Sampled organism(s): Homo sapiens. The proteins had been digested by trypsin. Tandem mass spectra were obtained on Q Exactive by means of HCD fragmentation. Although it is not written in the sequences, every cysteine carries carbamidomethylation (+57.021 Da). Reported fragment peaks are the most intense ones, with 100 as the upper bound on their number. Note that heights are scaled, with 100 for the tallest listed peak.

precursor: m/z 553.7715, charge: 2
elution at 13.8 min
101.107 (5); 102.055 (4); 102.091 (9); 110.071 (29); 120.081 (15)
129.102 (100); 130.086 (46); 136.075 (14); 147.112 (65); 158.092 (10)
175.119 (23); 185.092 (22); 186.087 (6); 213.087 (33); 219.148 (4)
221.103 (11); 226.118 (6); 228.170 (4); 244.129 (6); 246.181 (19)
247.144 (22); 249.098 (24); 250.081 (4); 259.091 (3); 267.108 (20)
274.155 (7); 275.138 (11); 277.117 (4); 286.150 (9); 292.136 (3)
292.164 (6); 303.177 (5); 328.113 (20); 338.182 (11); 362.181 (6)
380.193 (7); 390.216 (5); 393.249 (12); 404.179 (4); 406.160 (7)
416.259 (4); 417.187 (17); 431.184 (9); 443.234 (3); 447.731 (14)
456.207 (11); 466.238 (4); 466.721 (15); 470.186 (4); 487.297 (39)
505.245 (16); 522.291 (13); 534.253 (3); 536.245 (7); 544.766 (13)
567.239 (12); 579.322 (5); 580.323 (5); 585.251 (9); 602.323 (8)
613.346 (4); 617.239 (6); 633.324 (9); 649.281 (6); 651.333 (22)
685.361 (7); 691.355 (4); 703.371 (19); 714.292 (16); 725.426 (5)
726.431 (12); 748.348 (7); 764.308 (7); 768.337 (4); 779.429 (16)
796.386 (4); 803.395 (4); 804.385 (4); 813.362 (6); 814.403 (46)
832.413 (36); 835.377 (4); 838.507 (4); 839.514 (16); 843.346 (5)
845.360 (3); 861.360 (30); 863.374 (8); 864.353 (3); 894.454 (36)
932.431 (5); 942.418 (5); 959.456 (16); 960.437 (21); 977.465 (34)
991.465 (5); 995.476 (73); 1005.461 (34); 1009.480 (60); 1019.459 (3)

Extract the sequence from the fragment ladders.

Since the precursor at m/z 553.7715 has charge 2+, its neutral mass is 1105.528 Da.

y series | from C-terminus | start H2O + H+ (19.018):
y1 147.112: +128.094 = K
y2 246.181: +99.069 = V
y3 393.249: +147.068 = F
y4 522.291: +129.042 = E
y5 651.333: +129.042 = E
y6 779.429: +128.096 = K
y7 894.454: +115.025 = D
y8 1009.480: +115.026 = D
From the last y ion to the whole peptide (MH+): 97.06 = P

b ions read from the N-terminal end; the starting point is a proton (1.007):
b2 213.087: +212.080 = maybe D + P; order not shown
b3 328.113: +115.026 = D
b4 456.207: +128.094 = K
b5 585.251: +129.044 = E
b6 714.292: +129.041 = E
b7 861.360: +147.068 = F
b8 960.437: +99.077 = V
Step from the last b ion to MH+ less water: 128.09 = K

The matched sequence, PDDKEEFVK, has a theoretical mass of 1105.529 Da.

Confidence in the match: 99%
Fragment matches:
* 101.107 = K immonium
* 102.055 = E immonium
* 120.081 = F immonium
* 129.102 = y1-H2O
* 130.086 = y1-NH3
* 147.112 = y1
* 185.092 = a2
* 213.087 = b2
* 228.170 = y2-H2O
* 246.181 = y2
* 328.113 = b3
* 390.216 = y6(2+)
* 393.249 = y3
* 406.160 = int(EEF)
* 431.184 = b7(2+)
* 447.731 = y7(2+)
* 456.207 = b4
* 505.245 = y8(2+)
* 522.291 = y4
* 534.253 = int(KEEF)
* 544.766 = precursor-H2O(2+)
* 567.239 = b5-H2O
* 585.251 = b5
* 633.324 = y5-H2O
* 651.333 = y5
* 714.292 = b6
* 779.429 = y6
* 843.346 = b7-H2O
* 861.360 = b7
* 894.454 = y7
* 932.431 = a8
* 942.418 = b8-H2O
* 960.437 = b8
* 991.465 = y8-H2O
* 1009.480 = y8